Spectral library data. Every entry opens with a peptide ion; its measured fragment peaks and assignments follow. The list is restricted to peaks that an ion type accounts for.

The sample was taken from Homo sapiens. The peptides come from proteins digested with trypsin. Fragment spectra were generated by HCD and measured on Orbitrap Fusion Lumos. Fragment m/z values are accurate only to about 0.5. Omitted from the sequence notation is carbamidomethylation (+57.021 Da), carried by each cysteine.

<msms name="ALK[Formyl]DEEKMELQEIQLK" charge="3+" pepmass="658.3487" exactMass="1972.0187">
<mz_values>157.10 185.23 341.30 630.48 631.45 817.11 871.57 895.34 1000.55 1131.63 1132.57</mz_values>
<intensity_values>100 78 33 74 40 47 35 94 33 48 32</intensity_values>
<ann>"a2" "b2" "b3" "y5" "y5 isotope" "y13(2+)" "y7" "y14(2+)" "y8" "y9" "y9 isotope"</ann>
</msms>
Assignment confidence: high, 85%